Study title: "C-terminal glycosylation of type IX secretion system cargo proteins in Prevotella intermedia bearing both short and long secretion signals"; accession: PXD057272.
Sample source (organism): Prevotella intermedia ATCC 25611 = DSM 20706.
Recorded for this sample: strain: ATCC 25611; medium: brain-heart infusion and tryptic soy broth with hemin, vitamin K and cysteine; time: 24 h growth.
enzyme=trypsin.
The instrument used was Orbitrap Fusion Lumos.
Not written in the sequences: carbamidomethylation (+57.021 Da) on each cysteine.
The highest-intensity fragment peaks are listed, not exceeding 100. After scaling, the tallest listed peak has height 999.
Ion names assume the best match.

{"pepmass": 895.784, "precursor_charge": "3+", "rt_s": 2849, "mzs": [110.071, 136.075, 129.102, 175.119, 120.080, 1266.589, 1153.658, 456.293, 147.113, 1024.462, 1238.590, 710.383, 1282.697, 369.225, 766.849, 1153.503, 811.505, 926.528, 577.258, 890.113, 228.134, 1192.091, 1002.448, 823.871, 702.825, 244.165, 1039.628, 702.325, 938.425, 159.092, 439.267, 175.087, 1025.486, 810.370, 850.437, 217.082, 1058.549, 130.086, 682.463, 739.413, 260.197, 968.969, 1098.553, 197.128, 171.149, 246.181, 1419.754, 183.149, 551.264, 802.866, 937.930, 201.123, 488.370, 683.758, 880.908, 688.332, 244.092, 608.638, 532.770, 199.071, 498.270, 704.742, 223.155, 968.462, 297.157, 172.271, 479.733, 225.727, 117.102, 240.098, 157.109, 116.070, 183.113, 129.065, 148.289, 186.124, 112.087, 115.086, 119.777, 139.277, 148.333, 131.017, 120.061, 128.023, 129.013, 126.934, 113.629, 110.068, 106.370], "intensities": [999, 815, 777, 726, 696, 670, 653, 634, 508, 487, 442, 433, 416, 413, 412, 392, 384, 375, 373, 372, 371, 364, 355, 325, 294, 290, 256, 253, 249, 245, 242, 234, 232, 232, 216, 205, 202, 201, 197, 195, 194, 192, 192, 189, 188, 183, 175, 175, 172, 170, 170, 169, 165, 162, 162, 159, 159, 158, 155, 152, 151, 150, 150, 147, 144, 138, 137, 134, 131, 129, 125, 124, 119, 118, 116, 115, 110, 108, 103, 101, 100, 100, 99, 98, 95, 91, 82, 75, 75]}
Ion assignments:
175.12 → y1
456.29 → y4
682.46 → y6
811.51 → y7
926.53 → y8
1039.63 → y9
1153.66 → y10
1282.70 → y11
1419.75 → y12
710.38 → y12(2+)
551.26 → b4
810.37 → b6
1024.46 → b8
1153.50 → b9
577.26 → b9(2+)
1266.59 → b10
702.33 → b11(2+)
766.85 → b12(2+)
823.87 → b13(2+)
937.93 → b15(2+)
1002.45 → b16(2+)
157.11 → y1-H2O
439.27 → y4-NH3
1238.59 → a10
890.11 → parent-NH3(3+)
228.13 → internal-NL
244.09 → internal-EN
110.07 → Imm-H
112.09 → Imm-R-NH3
159.09 → Imm-W
702.83 → b11(2+) iso1
938.43 → b15(2+) iso1
Match: RHEQGW[Oxidation]VDELHENLDELIPAIR 70%
Observed mass: 2684.330 Da